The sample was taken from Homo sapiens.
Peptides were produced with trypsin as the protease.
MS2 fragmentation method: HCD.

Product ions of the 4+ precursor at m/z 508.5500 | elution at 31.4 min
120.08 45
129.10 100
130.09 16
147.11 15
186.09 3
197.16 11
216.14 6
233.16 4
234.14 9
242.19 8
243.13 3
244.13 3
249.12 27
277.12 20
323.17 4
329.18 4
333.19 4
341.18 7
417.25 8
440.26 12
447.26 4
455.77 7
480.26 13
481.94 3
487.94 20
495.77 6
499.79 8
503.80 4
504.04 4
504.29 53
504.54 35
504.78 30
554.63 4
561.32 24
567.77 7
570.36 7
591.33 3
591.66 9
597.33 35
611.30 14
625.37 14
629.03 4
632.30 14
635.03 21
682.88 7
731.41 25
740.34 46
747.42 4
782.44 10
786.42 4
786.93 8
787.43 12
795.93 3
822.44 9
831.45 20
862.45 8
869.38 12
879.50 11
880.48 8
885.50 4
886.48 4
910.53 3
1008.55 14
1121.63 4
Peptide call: KIKAEPDKIEAFRASLSK
Probability correct: 90%
Mods: none
Molecular formula: C91H155N25O27
Calculated monoisotopic mass: 2030.1524 Da
Precursor error: +9.1 ppm
Explained intensity: 73%
Ion assignments:
120.08 imm(F)
129.10 y1-H2O
130.09 y1-NH3
147.11 y1
216.14 y2-H2O
234.14 y2
242.19 b2
243.13 int(IE)
244.13 int(DK)
329.18 int(KAE)
341.18 int(PDK)
417.25 y11³⁺
440.26 y8²⁺
447.26 b8-NH3²⁺
455.77 b8²⁺
487.94 y13³⁺
495.77 y9-H2O²⁺
503.80 b9-NH3²⁺
504.04 parent-H2O⁴⁺
504.29 parent-NH3⁴⁺
504.54 parent-NH3⁴⁺ 13C
504.78 y9²⁺
554.63 y15³⁺
561.32 y10²⁺
570.36 b5
597.33 y16³⁺
625.37 y11²⁺
629.03 b17³⁺
635.03 y17³⁺
682.88 y12²⁺
731.41 y13²⁺
782.44 b7
786.93 y14-H2O²⁺
787.43 y14-H2O²⁺ 13C
795.93 y14²⁺
822.44 y15-H2O²⁺
831.45 y15²⁺
879.50 y8
886.48 y16-H2O²⁺
910.53 b8
1008.55 y9
1121.63 y10